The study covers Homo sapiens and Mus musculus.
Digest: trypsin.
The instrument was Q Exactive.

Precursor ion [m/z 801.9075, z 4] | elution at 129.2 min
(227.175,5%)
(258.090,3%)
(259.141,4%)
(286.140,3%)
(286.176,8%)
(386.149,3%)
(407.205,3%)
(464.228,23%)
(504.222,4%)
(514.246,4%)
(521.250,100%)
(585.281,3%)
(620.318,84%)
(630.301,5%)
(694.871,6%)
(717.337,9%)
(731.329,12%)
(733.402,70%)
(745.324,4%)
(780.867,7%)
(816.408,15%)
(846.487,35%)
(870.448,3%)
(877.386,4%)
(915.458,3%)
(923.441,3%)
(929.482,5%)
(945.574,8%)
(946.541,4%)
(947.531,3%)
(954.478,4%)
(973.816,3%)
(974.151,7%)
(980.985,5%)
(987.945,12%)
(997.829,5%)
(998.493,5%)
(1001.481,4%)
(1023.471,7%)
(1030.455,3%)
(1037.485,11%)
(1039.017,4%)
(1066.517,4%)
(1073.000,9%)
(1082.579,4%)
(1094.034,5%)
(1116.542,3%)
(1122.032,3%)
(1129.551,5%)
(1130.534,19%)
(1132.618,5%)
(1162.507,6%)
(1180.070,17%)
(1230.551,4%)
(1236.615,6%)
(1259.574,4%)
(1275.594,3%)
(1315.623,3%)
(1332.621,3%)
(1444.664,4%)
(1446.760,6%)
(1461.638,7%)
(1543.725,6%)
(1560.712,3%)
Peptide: TIAPC(+57.02)QKAMQDAEVSKSDIGEVILVGGMTR
How sure: 99%
Mods: carbamidomethylation on C5 | Precursor mass error: +0.6 ppm | Bond coverage: 16 of 29 | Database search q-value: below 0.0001 | Measured neutral mass: 3203.601 Da | Order not fixed by the main ion series: T1-A3, P4-A8, D11-A12, S15-K16, D18-E21, M28-R30
Fragment assignments: 227.18 (int(IL)), 258.09 (int(PC(+57.02))), 259.14 (y2-NH3), 286.14 (int(DIG)), 286.18 (b3), 386.15 (int(PC(+57.02)Q)), 407.21 (y3), 464.23 (y4), 504.22 (y5-NH3), 514.25 (int(PC(+57.02)QK)), 521.25 (y5), 585.28 (int(PC(+57.02)QKA)), 620.32 (y6), 733.40 (y7), 846.49 (y8), 870.45 (b8), 923.44 (b17²⁺), 973.82 (y27³⁺), 974.15 (y27³⁺ isotope), 1001.48 (b9), 1129.55 (b10), 1130.53 (b21²⁺), 1180.07 (b22²⁺), 1236.62 (b23²⁺), 1315.62 (b12), 1444.66 (b13), 1446.76 (y14), 1543.73 (b14)